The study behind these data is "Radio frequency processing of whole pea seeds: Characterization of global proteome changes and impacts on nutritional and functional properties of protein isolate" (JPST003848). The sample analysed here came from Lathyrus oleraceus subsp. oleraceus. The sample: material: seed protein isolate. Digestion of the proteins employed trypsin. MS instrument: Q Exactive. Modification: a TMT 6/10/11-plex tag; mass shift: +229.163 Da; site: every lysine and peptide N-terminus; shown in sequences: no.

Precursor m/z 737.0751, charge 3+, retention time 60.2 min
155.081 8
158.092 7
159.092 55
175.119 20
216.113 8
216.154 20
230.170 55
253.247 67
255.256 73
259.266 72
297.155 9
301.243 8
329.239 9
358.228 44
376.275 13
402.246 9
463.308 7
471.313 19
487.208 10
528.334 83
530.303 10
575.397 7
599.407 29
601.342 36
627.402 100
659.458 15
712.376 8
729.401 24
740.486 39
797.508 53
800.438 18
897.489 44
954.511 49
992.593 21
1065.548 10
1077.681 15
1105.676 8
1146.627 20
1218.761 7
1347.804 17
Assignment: QIGVIGWGSQGPAQAQNLR [0.99]
Modifications: only the fixed ones; Theoretical neutral mass: 2208.1966 Da; Share of listed intensity explained: 65%; Cleavages seen: 14 of 18; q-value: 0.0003; Observed mass: 2208.203 Da
Peak annotations: y1 at 175.119, y3 at 402.246, y4 at 530.303, y5 at 601.342, y6 at 729.401, y7 at 800.438, y8 at 897.489, y9 at 954.511, b1 at 358.228, b2 at 471.313, b3 at 528.334, b4 at 627.402, b5 at 740.486, b6 at 797.508, y1-NH3 at 158.092, y6-NH3 at 712.376, y10-NH3 at 1065.548, a4 at 599.407, GP internal at 155.081, PAQ internal at 297.155, immonium W at 159.092, intact tag at 230.170